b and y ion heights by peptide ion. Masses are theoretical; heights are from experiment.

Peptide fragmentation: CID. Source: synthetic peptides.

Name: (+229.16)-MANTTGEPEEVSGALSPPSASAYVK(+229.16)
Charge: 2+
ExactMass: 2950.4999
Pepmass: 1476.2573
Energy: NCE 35
ions:
  - [475.344, 2, "y2"]
  - [546.291, 3, "b3"]
  - [638.407, 5, "y3"]
  - [647.338, 3, "b4"]
  - [709.445, 3, "y4"]
  - [710.406, 2, "y12(2+)"]
  - [748.386, 5, "b5"]
  - [796.477, 6, "y5"]
  - [805.408, 6, "b6"]
  - [867.514, 2, "y6"]
  - [934.450, 40, "b7"]
  - [954.546, 6, "y7"]
  - [1051.599, 7, "y8"]
  - [1148.651, 100, "y9"]
  - [1160.546, 6, "b9"]
  - [1235.683, 31, "y10"]
  - [1289.588, 15, "b10"]
  - [1348.767, 11, "y11"]
  - [1388.656, 14, "b11"]
  - [1419.804, 3, "y12"]
  - [1532.710, 4, "b13"]
  - [1563.858, 8, "y14"]
  - [1603.747, 10, "b14"]
  - [1662.926, 4, "y15"]
  - [1716.831, 14, "b15"]
  - [1791.969, 3, "y16"]
  - [1803.863, 40, "b16"]
  - [1900.916, 1, "b17"]

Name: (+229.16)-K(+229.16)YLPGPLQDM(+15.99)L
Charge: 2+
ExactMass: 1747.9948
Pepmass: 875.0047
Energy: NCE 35
ions:
  - [509.328, 2, "b5(2+)"]
  - [522.223, 2, "y4"]
  - [587.428, 8, "b1"]
  - [614.397, 7, "b7(2+)"]
  - [678.426, 22, "b8(2+)"]
  - [732.360, 6, "y6"]
  - [735.940, 100, "b9(2+)"]
  - [750.491, 18, "b2"]
  - [789.381, 3, "y7"]
  - [809.457, 27, "b10(2+)"]
  - [863.576, 54, "b3"]
  - [886.434, 26, "y8"]
  - [960.628, 2, "b4"]
  - [999.518, 6, "y9"]
  - [1017.650, 13, "b5"]
  - [1162.581, 2, "y10"]
  - [1227.786, 12, "b7"]
  - [1355.845, 6, "b8"]
  - [1470.872, 2, "b9"]

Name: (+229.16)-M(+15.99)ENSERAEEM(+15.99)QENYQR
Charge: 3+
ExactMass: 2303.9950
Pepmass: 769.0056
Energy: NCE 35
ions:
  - [580.284, 50, "y4"]
  - [661.298, 100, "b9(2+)"]
  - [734.816, 50, "b10(2+)"]
  - [863.367, 50, "b12(2+)"]
  - [920.388, 50, "b13(2+)"]
  - [1001.920, 50, "b14(2+)"]

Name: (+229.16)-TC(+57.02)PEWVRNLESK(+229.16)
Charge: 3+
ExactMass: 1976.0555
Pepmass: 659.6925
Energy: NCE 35
ions:
  - [331.218, 9, "b1"]
  - [376.276, 13, "y1"]
  - [463.308, 43, "y2"]
  - [488.293, 6, "y6(2+)"]
  - [491.249, 16, "b2"]
  - [537.827, 6, "y7(2+)"]
  - [579.800, 21, "b7(2+)"]
  - [588.301, 9, "b3"]
  - [592.350, 21, "y3"]
  - [630.867, 100, "y8(2+)"]
  - [636.821, 19, "b8(2+)"]
  - [693.364, 5, "b9(2+)"]
  - [695.388, 2, "y9(2+)"]
  - [705.434, 12, "y4"]
  - [717.344, 51, "b4"]
  - [743.914, 47, "y10(2+)"]
  - [757.885, 22, "b10(2+)"]
  - [801.401, 5, "b11(2+)"]
  - [819.477, 26, "y5"]
  - [823.930, 34, "y11(2+)"]
  - [903.423, 32, "b5"]
  - [975.578, 1, "y6"]
  - [1002.492, 9, "b6"]
  - [1158.593, 2, "b7"]
  - [1486.822, 1, "y10"]
  - [1514.762, 1, "b10"]

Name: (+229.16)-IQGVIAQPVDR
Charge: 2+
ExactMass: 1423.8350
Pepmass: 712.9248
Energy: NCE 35
ions:
  - [290.146, 3, "y2"]
  - [343.254, 49, "b1"]
  - [389.214, 1, "y3"]
  - [471.313, 39, "b2"]
  - [486.267, 39, "y4"]
  - [528.334, 21, "b3"]
  - [614.326, 9, "y5"]
  - [627.403, 54, "b4"]
  - [685.363, 30, "y6"]
  - [740.487, 45, "b5"]
  - [798.447, 39, "y7"]
  - [811.524, 42, "b6"]
  - [897.515, 12, "y8"]
  - [939.582, 100, "b7"]
  - [954.537, 57, "y9"]
  - [1082.595, 90, "y10"]
  - [1135.704, 8, "b9"]
  - [1250.731, 76, "b10"]

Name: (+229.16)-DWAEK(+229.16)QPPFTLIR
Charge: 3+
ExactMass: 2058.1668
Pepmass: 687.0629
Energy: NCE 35
ions:
  - [345.197, 18, "b1"]
  - [373.732, 1, "y6(2+)"]
  - [401.287, 2, "y3"]
  - [422.258, 8, "y7(2+)"]
  - [486.287, 2, "y8(2+)"]
  - [502.335, 3, "y4"]
  - [531.276, 9, "b2"]
  - [544.811, 32, "b5(2+)"]
  - [602.314, 8, "b3"]
  - [608.840, 100, "b6(2+)"]
  - [649.403, 6, "y5"]
  - [657.366, 12, "b7(2+)"]
  - [664.916, 54, "y9(2+)"]
  - [705.893, 1, "b8(2+)"]
  - [729.438, 11, "y10(2+)"]
  - [731.356, 19, "b4"]
  - [746.456, 11, "y6"]
  - [764.956, 16, "y11(2+)"]
  - [779.427, 12, "b9(2+)"]
  - [829.951, 14, "b10(2+)"]
  - [843.509, 67, "y7"]
  - [857.996, 65, "y12(2+)"]
  - [886.493, 36, "b11(2+)"]
  - [943.035, 35, "b12(2+)"]
  - [971.567, 8, "y8"]
  - [1088.614, 2, "b5"]
  - [1216.673, 14, "b6"]
  - [1557.847, 1, "b9"]

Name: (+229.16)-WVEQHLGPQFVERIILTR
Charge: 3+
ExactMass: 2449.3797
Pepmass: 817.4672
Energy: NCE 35
ions:
  - [276.167, 4, "y2"]
  - [386.264, 15, "y6(2+)"]
  - [389.251, 7, "y3"]
  - [416.250, 29, "b1"]
  - [450.785, 2, "y7(2+)"]
  - [455.243, 35, "b5(2+)"]
  - [500.319, 4, "y8(2+)"]
  - [502.335, 9, "y4"]
  - [511.785, 9, "b6(2+)"]
  - [515.318, 25, "b2"]
  - [540.295, 20, "b7(2+)"]
  - [573.853, 18, "y9(2+)"]
  - [588.822, 7, "b8(2+)"]
  - [615.419, 13, "y5"]
  - [637.883, 4, "y10(2+)"]
  - [644.361, 56, "b3"]
  - [652.851, 9, "b9(2+)"]
  - [686.409, 33, "y11(2+)"]
  - [714.920, 58, "y12(2+)"]
  - [726.385, 25, "b10(2+)"]
  - [771.520, 47, "y6"]
  - [772.419, 85, "b4"]
  - [775.919, 20, "b11(2+)"]
  - [839.991, 49, "y14(2+)"]
  - [900.562, 4, "y7"]
  - [904.021, 67, "y15(2+)"]
  - [909.478, 45, "b5"]
  - [918.491, 25, "b13(2+)"]
  - [968.542, 55, "y16(2+)"]
  - [975.033, 18, "b14(2+)"]
  - [999.631, 5, "y8"]
  - [1018.076, 100, "y17(2+)"]
  - [1022.562, 22, "b6"]
  - [1031.575, 18, "b15(2+)"]
  - [1079.583, 22, "b7"]
  - [1088.117, 18, "b16(2+)"]
  - [1138.641, 56, "b17(2+)"]
  - [1146.699, 89, "y9"]
  - [1176.636, 4, "b8"]
  - [1274.758, 4, "y10"]
  - [1304.695, 2, "b9"]
  - [1371.811, 5, "y11"]
  - [1428.832, 2, "y12"]
  - [1679.874, 5, "b12"]

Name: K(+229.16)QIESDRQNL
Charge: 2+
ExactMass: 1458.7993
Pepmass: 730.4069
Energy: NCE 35
ions:
  - [374.203, 2, "y3"]
  - [486.324, 22, "b2"]
  - [487.749, 4, "y8(2+)"]
  - [530.305, 100, "y4"]
  - [543.809, 37, "b7(2+)"]
  - [551.778, 2, "y9(2+)"]
  - [599.408, 32, "b3"]
  - [607.838, 12, "b8(2+)"]
  - [645.331, 5, "y5"]
  - [664.860, 80, "b9(2+)"]
  - [815.482, 6, "b5"]
  - [861.406, 11, "y7"]
  - [930.509, 98, "b6"]
  - [974.490, 12, "y8"]
  - [1086.610, 2, "b7"]
  - [1102.549, 2, "y9"]

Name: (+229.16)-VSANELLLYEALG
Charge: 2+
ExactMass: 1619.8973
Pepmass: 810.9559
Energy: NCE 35
ions:
  - [665.350, 17, "y6"]
  - [778.435, 50, "y7"]
  - [956.561, 50, "b7"]
  - [1069.646, 100, "b8"]
  - [1232.709, 50, "b9"]

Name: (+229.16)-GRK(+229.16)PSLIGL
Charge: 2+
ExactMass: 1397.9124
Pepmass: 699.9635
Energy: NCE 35
ions:
  - [287.192, 1, "b1"]
  - [443.293, 7, "b2"]
  - [449.305, 4, "b4(2+)"]
  - [478.821, 4, "y7(2+)"]
  - [492.821, 12, "b5(2+)"]
  - [549.363, 66, "b6(2+)"]
  - [556.871, 3, "y8(2+)"]
  - [599.376, 6, "y6"]
  - [605.905, 100, "b7(2+)"]
  - [634.416, 93, "b8(2+)"]
  - [800.551, 8, "b3"]
  - [897.603, 1, "b4"]
  - [956.634, 11, "y7"]
  - [1097.719, 5, "b6"]
  - [1112.735, 1, "y8"]

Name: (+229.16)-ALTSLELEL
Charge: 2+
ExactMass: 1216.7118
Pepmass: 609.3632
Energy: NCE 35
ions:
  - [261.145, 17, "y2"]
  - [374.229, 17, "y3"]
  - [503.271, 8, "y4"]
  - [715.455, 25, "b5"]
  - [844.498, 100, "b6"]
  - [957.582, 83, "b7"]
  - [1086.624, 8, "b8"]

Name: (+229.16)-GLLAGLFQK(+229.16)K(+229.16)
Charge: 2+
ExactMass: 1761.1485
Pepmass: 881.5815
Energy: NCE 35
ions:
  - [376.276, 100, "y1"]
  - [400.276, 27, "b2"]
  - [513.360, 51, "b3"]
  - [561.376, 5, "y5(2+)"]
  - [584.397, 54, "b4"]
  - [589.887, 22, "y6(2+)"]
  - [625.405, 10, "y7(2+)"]
  - [641.418, 49, "b5"]
  - [681.947, 24, "y8(2+)"]
  - [693.947, 61, "b9(2+)"]
  - [733.534, 61, "y2"]
  - [754.502, 54, "b6"]
  - [861.592, 68, "y3"]
  - [901.571, 20, "b7"]
  - [1008.661, 29, "y4"]
  - [1029.629, 20, "b8"]
  - [1121.745, 12, "y5"]
  - [1178.766, 73, "y6"]
  - [1249.803, 49, "y7"]
  - [1362.887, 20, "y8"]
  - [1386.887, 29, "b9"]
  - [1475.971, 2, "y9"]

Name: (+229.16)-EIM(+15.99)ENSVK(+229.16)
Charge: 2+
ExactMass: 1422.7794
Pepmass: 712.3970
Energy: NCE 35
ions:
  - [359.213, 100, "b1"]
  - [376.276, 96, "y1"]
  - [472.297, 74, "b2"]
  - [475.344, 24, "y2"]
  - [476.752, 8, "y6(2+)"]
  - [533.294, 8, "y7(2+)"]
  - [562.376, 28, "y3"]
  - [619.332, 24, "b3"]
  - [676.419, 90, "y4"]
  - [748.375, 30, "b4"]
  - [805.462, 42, "y5"]
  - [862.418, 22, "b5"]
  - [949.450, 14, "b6"]
  - [952.497, 50, "y6"]
  - [1048.518, 60, "b7"]
  - [1065.581, 50, "y7"]

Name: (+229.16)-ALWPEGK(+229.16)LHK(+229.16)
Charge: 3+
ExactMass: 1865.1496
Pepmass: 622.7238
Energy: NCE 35
ions:
  - [188.642, 2, "y1(2+)"]
  - [301.207, 22, "b1"]
  - [313.713, 2, "y3(2+)"]
  - [376.276, 36, "y1"]
  - [414.291, 34, "b2"]
  - [492.342, 3, "y4(2+)"]
  - [513.335, 21, "y2"]
  - [520.853, 76, "y5(2+)"]
  - [585.374, 8, "y6(2+)"]
  - [600.371, 100, "b3"]
  - [626.419, 4, "y3"]
  - [633.900, 54, "y7(2+)"]
  - [677.418, 23, "b8(2+)"]
  - [697.423, 6, "b4"]
  - [726.940, 30, "y8(2+)"]
  - [745.948, 38, "b9(2+)"]
  - [783.482, 33, "y9(2+)"]
  - [826.466, 21, "b5"]
  - [883.488, 4, "b6"]
  - [1040.698, 2, "y5"]
  - [1266.793, 6, "y7"]